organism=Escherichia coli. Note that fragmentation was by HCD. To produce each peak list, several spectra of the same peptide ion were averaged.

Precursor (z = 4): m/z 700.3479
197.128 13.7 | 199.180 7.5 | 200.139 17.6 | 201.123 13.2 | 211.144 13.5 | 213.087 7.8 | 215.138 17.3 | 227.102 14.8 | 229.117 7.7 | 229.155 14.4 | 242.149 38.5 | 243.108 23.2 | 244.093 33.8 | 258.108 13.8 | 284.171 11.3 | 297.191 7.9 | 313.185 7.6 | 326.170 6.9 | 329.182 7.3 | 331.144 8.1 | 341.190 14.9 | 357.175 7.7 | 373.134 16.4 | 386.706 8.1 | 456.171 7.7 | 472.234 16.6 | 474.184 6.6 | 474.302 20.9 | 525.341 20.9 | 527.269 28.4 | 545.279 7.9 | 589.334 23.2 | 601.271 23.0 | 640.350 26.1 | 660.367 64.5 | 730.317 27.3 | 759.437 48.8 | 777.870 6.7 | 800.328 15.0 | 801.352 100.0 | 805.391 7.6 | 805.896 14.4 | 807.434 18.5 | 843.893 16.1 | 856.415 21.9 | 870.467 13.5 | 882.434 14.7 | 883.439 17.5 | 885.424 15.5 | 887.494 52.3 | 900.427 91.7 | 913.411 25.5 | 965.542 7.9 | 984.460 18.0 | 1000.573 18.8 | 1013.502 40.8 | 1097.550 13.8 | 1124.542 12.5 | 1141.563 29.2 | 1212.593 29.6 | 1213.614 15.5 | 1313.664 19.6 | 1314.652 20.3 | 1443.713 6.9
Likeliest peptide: LGAMATINQVIDQ(+0.98)ETAQLVAEEMGHK
Posterior probability: 85%
Lower-ranked matches: LGAMATINQ(+0.98)VIDQETAQLVAEEMGHK 10%
Mods: deamidation on Q13; Intensity explained: 47%; Backbone bonds with an ion: 15 of 25; Taxon: Escherichia coli; Stretches of unproven order: L1-G2, A5-T6, I7-I11, D12-E14, L18-V19, H25-K26
Assignments for the leading candidate:
197.128 13.7 <internal TI-H2O> | 199.180 7.5 <unknown> | 200.139 17.6 <unknown> | 201.123 13.2 <internal ID-CO> | 211.144 13.5 <unknown> | 213.087 7.8 <unknown> | 215.138 17.3 <internal TI> | 227.102 14.8 <unknown> | 229.117 7.7 <internal ID> | 229.155 14.4 <unknown> | 242.149 38.5 <b3> | 243.108 23.2 <internal NQ> | 244.093 33.8 <unknown> | 258.108 13.8 <unknown> | 284.171 11.3 <y2> | 297.191 7.9 <unknown> | 313.185 7.6 <internal AQL> | 326.170 6.9 <unknown> | 329.182 7.3 <internal TIN> | 331.144 8.1 <internal GAMA> | 341.190 14.9 <y3> | 357.175 7.7 <unknown> | 373.134 16.4 <unknown> | 386.706 8.1 <unknown> | 456.171 7.7 <unknown> | 472.234 16.6 <y4> | 474.184 6.6 <unknown> | 474.302 20.9 <unknown> | 525.341 20.9 <unknown> | 527.269 28.4 <b6-H2O> | 545.279 7.9 <b6> | 589.334 23.2 <unknown> | 601.271 23.0 <y5> | 640.350 26.1 <b7-H2O> | 660.367 64.5 <unknown> | 730.317 27.3 <y6> | 759.437 48.8 <unknown> | 777.870 6.7 <y14-NH3²⁺> | 800.328 15.0 <unknown> | 801.352 100.0 <y7> | 805.391 7.6 <unknown> | 805.896 14.4 <unknown> | 807.434 18.5 <unknown> | 843.893 16.1 <y15²⁺> | 856.415 21.9 <unknown> | 870.467 13.5 <unknown> | 882.434 14.7 <b9-H2O> | 883.439 17.5 <b9-NH3> | 885.424 15.5 <unknown> | 887.494 52.3 <unknown> | 900.427 91.7 <unknown> | 913.411 25.5 <unknown> | 965.542 7.9 <unknown> | 984.460 18.0 <unknown> | 1000.573 18.8 <unknown> | 1013.502 40.8 <y9> | 1097.550 13.8 <unknown> | 1124.542 12.5 <y10-NH3> | 1141.563 29.2 <y10> | 1212.593 29.6 <y11> | 1213.614 15.5 <y22²⁺> | 1313.664 19.6 <y12> | 1314.652 20.3 <y24²⁺> | 1443.713 6.9 <unknown>